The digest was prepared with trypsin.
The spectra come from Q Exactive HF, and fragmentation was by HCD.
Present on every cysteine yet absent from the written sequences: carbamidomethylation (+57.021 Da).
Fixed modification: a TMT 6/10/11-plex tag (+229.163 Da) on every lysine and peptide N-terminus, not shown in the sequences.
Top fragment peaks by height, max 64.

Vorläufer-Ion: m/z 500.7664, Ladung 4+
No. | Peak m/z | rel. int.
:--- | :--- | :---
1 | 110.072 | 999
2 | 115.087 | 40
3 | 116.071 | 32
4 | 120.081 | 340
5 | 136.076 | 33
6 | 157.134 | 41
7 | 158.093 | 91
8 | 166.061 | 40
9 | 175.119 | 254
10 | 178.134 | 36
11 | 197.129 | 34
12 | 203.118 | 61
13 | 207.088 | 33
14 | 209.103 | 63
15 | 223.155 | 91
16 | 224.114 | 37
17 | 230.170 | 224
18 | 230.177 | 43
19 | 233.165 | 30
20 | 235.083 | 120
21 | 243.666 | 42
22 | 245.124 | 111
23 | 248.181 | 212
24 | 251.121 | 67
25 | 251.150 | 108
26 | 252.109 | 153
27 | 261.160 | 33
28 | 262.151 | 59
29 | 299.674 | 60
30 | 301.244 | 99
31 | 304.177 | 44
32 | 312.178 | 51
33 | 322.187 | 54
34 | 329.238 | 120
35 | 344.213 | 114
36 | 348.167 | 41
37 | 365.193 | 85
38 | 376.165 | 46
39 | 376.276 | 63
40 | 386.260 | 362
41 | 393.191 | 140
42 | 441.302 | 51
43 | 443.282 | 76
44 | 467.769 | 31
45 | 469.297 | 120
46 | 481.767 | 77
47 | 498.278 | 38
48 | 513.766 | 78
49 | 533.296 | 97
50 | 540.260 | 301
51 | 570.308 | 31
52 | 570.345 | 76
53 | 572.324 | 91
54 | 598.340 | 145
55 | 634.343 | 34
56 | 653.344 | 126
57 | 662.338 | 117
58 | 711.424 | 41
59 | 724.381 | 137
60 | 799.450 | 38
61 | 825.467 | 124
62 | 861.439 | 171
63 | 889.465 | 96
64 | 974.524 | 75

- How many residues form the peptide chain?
  It has 15 residues.

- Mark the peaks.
  Imm-H at 110.072, b2 at 386.260, Imm-F at 120.081, y4 at 540.260, y1 at 175.119, tag ion at 230.170, y7 at 861.439, internal NH at 252.109, b4-CH4SO at 598.340, y3 at 393.191, y6 at 724.381, y5 at 653.344, b6-CH4SO at 825.467, b1 at 329.238, b3-CH4SO at 469.297, b4 at 662.338, y2-NH3 at 245.124, internal HL at 251.150, a1 at 301.244, b3 at 533.296, b6 at 889.465, internal HL-CO at 223.155, y1-NH3 at 158.093, internal INH at 365.193, b7++ at 513.766, y8 at 974.524, internal HA at 209.103, y2 at 262.151, internal LHA at 322.187, y3-NH3 at 376.165, b5-CH4SO at 711.424, internal NH-CO at 224.114, a4 at 634.343, internal LF at 261.160, b8++ at 570.308, internal LF-CO at 233.165

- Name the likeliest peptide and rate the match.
  VGM[Oxidation]EINHLHALFMSR
ID confidence: 0.99